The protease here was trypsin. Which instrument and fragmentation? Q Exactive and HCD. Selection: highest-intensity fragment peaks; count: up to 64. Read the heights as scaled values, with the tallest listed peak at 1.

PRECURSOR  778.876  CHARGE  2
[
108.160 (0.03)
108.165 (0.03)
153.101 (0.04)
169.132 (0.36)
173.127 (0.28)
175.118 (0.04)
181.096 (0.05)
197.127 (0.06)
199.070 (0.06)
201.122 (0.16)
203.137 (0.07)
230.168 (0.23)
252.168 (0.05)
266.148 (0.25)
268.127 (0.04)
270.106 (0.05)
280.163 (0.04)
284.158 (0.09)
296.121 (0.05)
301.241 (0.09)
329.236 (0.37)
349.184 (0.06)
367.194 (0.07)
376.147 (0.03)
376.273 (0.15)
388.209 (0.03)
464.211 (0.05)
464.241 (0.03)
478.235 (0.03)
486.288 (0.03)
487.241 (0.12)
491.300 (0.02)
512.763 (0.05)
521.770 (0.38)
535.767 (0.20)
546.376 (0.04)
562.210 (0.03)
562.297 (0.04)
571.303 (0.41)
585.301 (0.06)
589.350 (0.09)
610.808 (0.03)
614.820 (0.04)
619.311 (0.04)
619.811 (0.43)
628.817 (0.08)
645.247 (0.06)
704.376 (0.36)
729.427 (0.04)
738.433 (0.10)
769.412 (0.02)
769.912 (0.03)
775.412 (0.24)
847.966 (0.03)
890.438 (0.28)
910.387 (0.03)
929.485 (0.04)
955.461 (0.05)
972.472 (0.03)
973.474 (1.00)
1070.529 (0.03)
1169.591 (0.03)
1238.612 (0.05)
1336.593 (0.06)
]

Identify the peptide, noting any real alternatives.
(tmt)-VPYDADT(ph)PVSIA (99%)

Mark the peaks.
y2 = 203.137; tag ion = 230.168; PVS-18 internal = 266.148; PVS internal = 284.158; a1 = 301.241; b1 = 329.236; PYD internal = 376.147; y5 = 486.288; PYDAD internal = 562.210; b3 = 589.350; b4 = 704.376; b5 = 775.412; b6 = 890.438; b7-98 = 973.474; b8-98 = 1070.529; b9-98 = 1169.591; b10-18 = 1336.593

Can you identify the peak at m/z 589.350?
The ion b3 gives the peak at m/z 589.350; it corresponds to the first 3 residues (VPY), charge 1+.

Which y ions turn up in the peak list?
y2 and y5.

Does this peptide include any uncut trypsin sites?
Missed sites: 0.

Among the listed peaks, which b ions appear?
b1, b3, b4, b5 and b6.